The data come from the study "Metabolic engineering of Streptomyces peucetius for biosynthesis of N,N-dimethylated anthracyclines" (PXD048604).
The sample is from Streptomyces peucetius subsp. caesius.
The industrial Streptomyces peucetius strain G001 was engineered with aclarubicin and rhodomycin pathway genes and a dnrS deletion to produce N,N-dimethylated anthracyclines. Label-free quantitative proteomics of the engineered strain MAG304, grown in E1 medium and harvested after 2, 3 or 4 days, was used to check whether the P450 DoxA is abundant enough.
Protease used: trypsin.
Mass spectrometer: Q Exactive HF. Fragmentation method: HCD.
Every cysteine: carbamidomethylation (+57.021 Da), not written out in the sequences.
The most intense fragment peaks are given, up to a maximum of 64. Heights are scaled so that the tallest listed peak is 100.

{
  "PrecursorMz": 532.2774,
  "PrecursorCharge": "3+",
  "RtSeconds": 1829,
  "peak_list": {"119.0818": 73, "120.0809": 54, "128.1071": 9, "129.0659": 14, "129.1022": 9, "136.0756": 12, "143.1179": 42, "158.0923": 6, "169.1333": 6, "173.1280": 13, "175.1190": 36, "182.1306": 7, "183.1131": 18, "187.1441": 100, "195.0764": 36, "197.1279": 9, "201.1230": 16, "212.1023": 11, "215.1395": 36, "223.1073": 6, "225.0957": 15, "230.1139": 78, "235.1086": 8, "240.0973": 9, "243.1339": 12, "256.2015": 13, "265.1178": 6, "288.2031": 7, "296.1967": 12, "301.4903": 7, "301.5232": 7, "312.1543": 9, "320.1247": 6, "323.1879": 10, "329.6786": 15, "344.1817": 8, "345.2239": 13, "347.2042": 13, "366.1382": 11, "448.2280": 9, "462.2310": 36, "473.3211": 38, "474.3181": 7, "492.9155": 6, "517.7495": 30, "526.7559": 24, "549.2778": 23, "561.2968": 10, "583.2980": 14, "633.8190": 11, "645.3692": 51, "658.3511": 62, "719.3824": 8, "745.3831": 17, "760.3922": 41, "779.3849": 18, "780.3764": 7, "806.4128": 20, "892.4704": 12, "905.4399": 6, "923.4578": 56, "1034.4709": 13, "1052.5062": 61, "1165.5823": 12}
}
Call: TQVTIEYDGDKAVR (confidence 0.99)
Formula: C68H111N19O25
Theoretical neutral mass: 1593.7999 Da
Bond coverage: 10 of 13
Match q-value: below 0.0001
Neutral mass: 1593.810 Da
Residues whose order the peaks leave open: T1-Q2, G9-D10, A12-V13
Interpreted peaks: 175.12 = y1, 345.22 = y3, 473.32 = y4, 645.37 = y6, 323.19 = y6²⁺, 760.39 = y7, 923.46 = y8, 462.23 = y8²⁺, 1052.51 = y9, 526.76 = y9²⁺, 1165.58 = y10, 583.30 = y10²⁺, 633.82 = y11²⁺, 230.11 = b2, 158.09 = y1-NH3, 905.44 = y8-H2O, 517.75 = y9-H2O²⁺, 212.10 = b2-H2O, 312.15 = b3-NH3, 173.13 = internal VT-CO, 183.11 = internal VT-H2O, 187.14 = internal TI-CO, 197.13 = internal TI-H2O, 201.12 = internal VT, 215.14 = internal TI, 243.13 = internal IE, 344.18 = internal TIE, 136.08 = imm. Y
Apparently also in the isolation window: GDFSPVDATR (2+, m/z 532.76): 320.12 = b3, 347.20 = y3, 561.30 = y5, 658.35 = y6, 745.38 = y7